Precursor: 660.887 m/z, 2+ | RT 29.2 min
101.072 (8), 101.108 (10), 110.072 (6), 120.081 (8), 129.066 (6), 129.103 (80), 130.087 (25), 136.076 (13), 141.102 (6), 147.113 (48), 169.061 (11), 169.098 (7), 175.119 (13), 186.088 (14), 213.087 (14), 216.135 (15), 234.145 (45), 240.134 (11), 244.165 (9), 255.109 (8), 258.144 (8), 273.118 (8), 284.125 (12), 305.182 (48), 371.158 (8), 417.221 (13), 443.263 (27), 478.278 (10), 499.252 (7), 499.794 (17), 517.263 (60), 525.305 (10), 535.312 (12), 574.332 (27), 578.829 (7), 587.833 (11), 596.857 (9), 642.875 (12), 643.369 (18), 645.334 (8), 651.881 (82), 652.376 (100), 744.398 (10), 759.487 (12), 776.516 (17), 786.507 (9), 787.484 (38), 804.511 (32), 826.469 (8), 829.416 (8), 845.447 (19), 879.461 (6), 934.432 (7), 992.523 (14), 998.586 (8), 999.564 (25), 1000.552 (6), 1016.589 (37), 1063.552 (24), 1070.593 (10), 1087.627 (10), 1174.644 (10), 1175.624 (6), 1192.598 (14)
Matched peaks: 652.376 = precursor-NH3 2+, 651.881 = precursor-H2O 2+, 129.103 = y1-H2O, 517.263 = y5, 305.182 = y3, 147.113 = y1, 234.145 = y2, 787.484 = b7-NH3, 1016.589 = b9, 804.511 = b7, 999.564 = b9-NH3, 130.087 = y1-NH3, 776.516 = a7, 499.794 = b9-H2O 2+, 216.135 = y2-H2O, 213.087 = int. PD, 535.312 = b10-H2O 2+, 284.125 = int. PDA, 587.833 = b11 2+, 1087.627 = b10, 101.108 = immonium K, 1070.593 = b10-NH3, 478.278 = b4-NH3, 786.507 = b7-H2O, 596.857 = y11 2+, 101.072 = a1, 998.586 = b9-H2O, 371.158 = int. PDAS, 826.469 = y8, 499.252 = y5-H2O, 578.829 = b11-H2O 2+
Hits:
* QPLRPLVPDASK (99%)
Molecular formula: C59H101N17O17; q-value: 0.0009; Order not fixed by the main ion series: P2-R4, P5-V7, P8-D9

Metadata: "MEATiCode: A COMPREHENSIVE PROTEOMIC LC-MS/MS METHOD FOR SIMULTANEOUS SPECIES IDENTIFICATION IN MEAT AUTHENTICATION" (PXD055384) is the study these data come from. Sample details: extract: ammonium bicarbonate protein extract, tryptic digest. The digesting enzyme was trypsin. Fragmentation by HCD; spectra measured on Q Exactive.